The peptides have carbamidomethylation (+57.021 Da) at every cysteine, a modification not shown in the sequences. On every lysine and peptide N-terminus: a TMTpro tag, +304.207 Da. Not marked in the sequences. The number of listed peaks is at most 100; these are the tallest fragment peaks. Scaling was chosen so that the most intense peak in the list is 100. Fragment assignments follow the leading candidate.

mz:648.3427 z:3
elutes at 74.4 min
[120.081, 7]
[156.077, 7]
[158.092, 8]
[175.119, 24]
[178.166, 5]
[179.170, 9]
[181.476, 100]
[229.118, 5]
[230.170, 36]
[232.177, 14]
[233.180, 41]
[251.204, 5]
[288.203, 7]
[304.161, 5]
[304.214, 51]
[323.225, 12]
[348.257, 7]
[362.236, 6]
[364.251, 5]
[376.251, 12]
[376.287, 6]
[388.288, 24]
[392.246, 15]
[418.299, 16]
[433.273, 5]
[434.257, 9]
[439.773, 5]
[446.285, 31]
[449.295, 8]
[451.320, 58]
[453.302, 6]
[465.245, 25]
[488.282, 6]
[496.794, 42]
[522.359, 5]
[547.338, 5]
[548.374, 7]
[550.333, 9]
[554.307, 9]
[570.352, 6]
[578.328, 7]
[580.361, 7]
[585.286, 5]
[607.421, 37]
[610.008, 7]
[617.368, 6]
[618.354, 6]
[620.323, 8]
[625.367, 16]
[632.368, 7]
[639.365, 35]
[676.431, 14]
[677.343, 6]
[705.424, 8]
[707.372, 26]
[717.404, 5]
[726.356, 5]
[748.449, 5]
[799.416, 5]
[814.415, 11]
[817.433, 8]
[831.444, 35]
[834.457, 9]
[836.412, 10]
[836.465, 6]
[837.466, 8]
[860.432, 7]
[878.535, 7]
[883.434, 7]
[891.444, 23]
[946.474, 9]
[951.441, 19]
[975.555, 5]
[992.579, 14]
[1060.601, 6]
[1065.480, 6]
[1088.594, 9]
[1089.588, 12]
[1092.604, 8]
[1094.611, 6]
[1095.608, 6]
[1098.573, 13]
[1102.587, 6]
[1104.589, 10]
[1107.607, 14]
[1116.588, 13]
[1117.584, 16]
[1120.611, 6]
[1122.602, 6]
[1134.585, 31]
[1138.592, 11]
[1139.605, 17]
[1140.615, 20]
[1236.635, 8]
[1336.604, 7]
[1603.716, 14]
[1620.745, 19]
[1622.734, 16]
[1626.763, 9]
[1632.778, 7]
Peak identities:
| m/z | ion |
|---|---|
| 304.214 | y2++ |
| 496.794 | y6++ |
| 607.421 | y2 |
| 707.372 | b3 |
| 465.245 | b1 |
| 175.119 | y1 |
| 951.441 | b5 |
| 1107.607 | y7 |
| 992.579 | y6 |
| 1089.588 | y7-H2O |
| 836.412 | b4 |
| 550.333 | a2 |
| 554.307 | y7++ |
| 705.424 | y3-NH3 |
| 158.092 | y1-NH3 |
| 878.535 | y5 |
| 1336.604 | b9 |
| 578.328 | b2 |
| 488.282 | y6-NH3++ |
| 1065.480 | b6 |
| 439.773 | y5++ |
| 975.555 | y6-NH3 |
Shortlist:
- CLEEN[Deamidated]NGVDKR, fair
- CIEEN[Deamidated]NGVDKR, speculative
Observed mass: 1942.006 Da

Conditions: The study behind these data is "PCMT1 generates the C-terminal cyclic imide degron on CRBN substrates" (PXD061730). Organisms in this study: Homo sapiens and Mus musculus. Conditions of this sample: run type: fraction series; material: hippocampus; tmt channels: wild type and Crbn knockout mice (4 each); fraction: 10. Protease used: trypsin. Fragmentation by HCD; spectra measured on Orbitrap Eclipse.